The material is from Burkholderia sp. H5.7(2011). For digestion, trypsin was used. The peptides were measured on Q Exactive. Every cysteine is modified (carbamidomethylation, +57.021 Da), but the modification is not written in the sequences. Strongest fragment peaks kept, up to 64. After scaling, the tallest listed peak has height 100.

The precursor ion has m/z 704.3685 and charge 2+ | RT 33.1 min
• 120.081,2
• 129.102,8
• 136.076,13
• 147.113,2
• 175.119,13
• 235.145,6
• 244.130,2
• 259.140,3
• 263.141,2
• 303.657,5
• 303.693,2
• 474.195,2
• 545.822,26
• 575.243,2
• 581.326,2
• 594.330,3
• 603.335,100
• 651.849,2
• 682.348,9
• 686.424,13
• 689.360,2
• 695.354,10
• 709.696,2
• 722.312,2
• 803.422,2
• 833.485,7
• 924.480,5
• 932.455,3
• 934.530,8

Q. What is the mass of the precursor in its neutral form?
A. 1406.722 Da, which is the difference m/z − 1.00728 multiplied by 2.

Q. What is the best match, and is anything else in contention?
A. SDDRTFPITVTR 0.99

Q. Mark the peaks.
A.
y1 175.119
y6 686.424
y7 833.485
y8 934.530
y9²⁺ 545.822
y10²⁺ 603.335
b4 474.195
b5 575.243
b6 722.312
b8 932.455
y2-NH3 259.140
y10-H2O²⁺ 594.330
y11-H2O²⁺ 651.849
precursor-H2O²⁺ 695.354
imm. F 120.081

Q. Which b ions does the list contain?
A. b4, b5, b6 and b8.

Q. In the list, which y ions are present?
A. y1, y6, y7, y8, y9 and y10.

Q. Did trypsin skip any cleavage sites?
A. 1, C-terminal to R4.